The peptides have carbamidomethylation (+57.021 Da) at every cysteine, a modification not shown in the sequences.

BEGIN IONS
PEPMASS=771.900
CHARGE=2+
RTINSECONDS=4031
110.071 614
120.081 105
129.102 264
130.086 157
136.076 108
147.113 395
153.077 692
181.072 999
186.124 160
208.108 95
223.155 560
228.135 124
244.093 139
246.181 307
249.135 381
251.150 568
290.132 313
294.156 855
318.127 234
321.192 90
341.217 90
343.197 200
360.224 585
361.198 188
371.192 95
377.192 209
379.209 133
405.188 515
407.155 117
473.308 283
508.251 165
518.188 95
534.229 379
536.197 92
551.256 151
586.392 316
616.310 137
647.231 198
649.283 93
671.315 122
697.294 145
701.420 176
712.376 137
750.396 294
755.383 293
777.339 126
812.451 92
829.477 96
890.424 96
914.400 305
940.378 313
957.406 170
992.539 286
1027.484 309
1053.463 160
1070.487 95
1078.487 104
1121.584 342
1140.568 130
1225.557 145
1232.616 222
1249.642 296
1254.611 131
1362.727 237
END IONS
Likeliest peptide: [+43.0058]-HLQEYQDLLNVK (high)
Modifications: carbamylation on the N-terminus
Intensity explained: 63%
Bond coverage: 11 of 11
Organism: Homo sapiens
Observed mass: 1541.785 Da
Assigned peaks: y1 147.113, y2 246.181, y3 360.224, y4 473.308, y5 586.392, y6 701.420, y7 829.477, y8 992.539, y9 1121.584, y10 1249.642, y11 1362.727, b1 181.072, b2 294.156, b4 551.256, b7 957.406, b8 1070.487, y1-H2O 129.102, y1-NH3 130.086, y3-NH3 343.197, y7-NH3 812.451, y10-NH3 1232.616, b3-NH3 405.188, b4-NH3 534.229, b5-NH3 697.294, b7-NH3 940.378, b8-NH3 1053.463, a1 153.077, LN internal 228.135, QD internal 244.093, LLN internal 341.217, LQE internal 371.192, YQD internal 407.155, EYQD internal 536.197, imm(H) 110.071, imm(Y) 136.076

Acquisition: The biological source of the sample is Homo sapiens. For digestion, trypsin was used. Fragmentation: HCD.